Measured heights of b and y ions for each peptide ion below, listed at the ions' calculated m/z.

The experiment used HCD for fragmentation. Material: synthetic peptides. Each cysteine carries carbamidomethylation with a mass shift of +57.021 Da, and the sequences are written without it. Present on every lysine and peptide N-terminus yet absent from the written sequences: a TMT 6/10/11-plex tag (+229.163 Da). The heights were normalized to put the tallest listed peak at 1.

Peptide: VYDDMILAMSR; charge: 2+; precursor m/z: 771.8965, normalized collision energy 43
175.1190;0.480 [y1]
262.1510;0.100 [y2]
329.2386;0.390 [b1]
393.1915;0.100 [y3]
464.2286;0.140 [y4]
492.3019;0.080 [b2]
577.3126;0.100 [y5]
607.3289;0.210 [b3]
690.3967;0.060 [y6]
722.3558;1.000 [b4]
821.4372;0.470 [y7]
853.3963;0.740 [b5]
936.4641;0.320 [y8]
966.4804;0.280 [b6]
1051.4911;0.070 [y9]
1079.5645;0.080 [b7]
1150.6016;0.040 [b8]
1214.5544;0.160 [y10]

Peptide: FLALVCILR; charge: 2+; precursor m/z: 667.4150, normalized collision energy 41
175.1190;0.890 [y1]
288.2030;0.110 [y2]
377.2386;0.610 [b1]
401.2871;0.080 [y3]
490.3227;0.380 [b2]
561.3598;0.790 [b3]
660.3862;0.120 [y5]
674.4438;1.000 [b4]
773.5123;0.740 [b5]
844.5073;0.370 [y7]
933.5429;0.360 [b6]
957.5914;0.390 [y8]
1046.6270;0.040 [b7]

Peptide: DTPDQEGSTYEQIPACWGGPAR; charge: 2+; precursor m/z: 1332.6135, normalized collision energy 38
175.1190;0.110 [y1]
343.2088;0.070 [y3]
345.1971;0.700 [b1]
400.2303;0.080 [y4]
446.2448;0.470 [b2]
457.2518;0.140 [y5]
643.3311;0.130 [y6]
658.3245;0.810 [b4]
786.3831;0.150 [b5]
803.3617;0.080 [y7]
874.3988;0.050 [y8]
915.4257;0.210 [b6]
971.4516;1.000 [y9]
972.4471;0.370 [b7]
1059.4792;0.080 [b8]
1084.5356;0.130 [y10]
1160.5269;0.080 [b9]
1212.5942;0.120 [y11]
1323.5902;0.160 [b10]
1341.6368;0.080 [y12]
1452.6328;0.080 [b11]
1504.7002;0.040 [y13]
1580.6914;0.080 [b12]
1605.7478;0.030 [y14]
1692.7799;0.020 [y15]
1693.7754;0.040 [b13]
1749.8013;0.060 [y16]

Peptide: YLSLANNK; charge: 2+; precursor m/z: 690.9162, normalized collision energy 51
376.2757;0.200 [y1]
393.2336;1.000 [b1]
490.3187;0.100 [y2]
506.3176;0.450 [b2]
593.3496;0.440 [b3]
604.3616;0.050 [y3]
675.3987;0.030 [y4]
706.4337;0.060 [b4]
777.4708;0.030 [b5]
875.5148;0.010 [y6]